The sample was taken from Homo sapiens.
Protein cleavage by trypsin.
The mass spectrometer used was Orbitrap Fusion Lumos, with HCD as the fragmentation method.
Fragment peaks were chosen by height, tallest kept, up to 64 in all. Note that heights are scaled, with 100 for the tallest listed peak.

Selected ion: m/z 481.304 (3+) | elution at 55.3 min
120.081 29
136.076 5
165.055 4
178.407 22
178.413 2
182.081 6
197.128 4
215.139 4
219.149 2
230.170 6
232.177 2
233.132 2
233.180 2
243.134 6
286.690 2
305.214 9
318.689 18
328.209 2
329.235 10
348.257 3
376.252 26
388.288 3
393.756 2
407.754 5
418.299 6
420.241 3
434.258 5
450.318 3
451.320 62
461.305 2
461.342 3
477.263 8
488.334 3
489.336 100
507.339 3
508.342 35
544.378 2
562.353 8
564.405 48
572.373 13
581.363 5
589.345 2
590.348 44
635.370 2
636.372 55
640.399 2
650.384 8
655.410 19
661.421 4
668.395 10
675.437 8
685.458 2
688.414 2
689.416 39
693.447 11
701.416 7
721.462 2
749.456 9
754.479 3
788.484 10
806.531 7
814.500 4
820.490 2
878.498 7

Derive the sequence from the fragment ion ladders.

The precursor is at m/z 481.304, its charge is 3+, and its neutral mass is 1440.890 Da.

y series | from C-terminus | start H2O + H+ (19.018):
y1 451.320: +432.302 = K(+304.21)
y2 564.405: +113.085 = L/I
y3 693.447: +129.042 = E
y4 806.531: +113.084 = L/I
Beyond the last y ion, up to the whole peptide (MH+): 635.37 = an unread stretch

b-ion series, N-terminus onward, starting at 1.007 (a proton):
b1 376.252: +375.245 = A with the terminal +304.21
b2 489.336: +113.084 = L/I
b3 636.372: +147.036 = M(+15.99)
b4 749.456: +113.084 = L/I
b5 878.498: +129.042 = E
Interval from the last b ion to the full peptide (MH+ less H2O): 545.39 = a gap (could be K(+304.21) + L/I, in either order)

The assignment is [TMTpro]-ALM[Oxidation]LELK[TMTpro], and calculation gives its mass as 1440.887 Da. The steps do not tell L from I, so the letters chosen there are not shown by the ladders.

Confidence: 0.99
Peak identities:
451.320: y1
564.405: y2
693.447: y3
806.531: y4
376.252: b1
489.336: b2
636.372: b3
749.456: b4
878.498: b5
675.437: y3-18
572.373: b3-64
685.458: b4-64
814.500: b5-64
348.257: a1
461.342: a2
721.462: a4
215.139: internal LE-28
243.134: internal LE
305.214: cleaved tag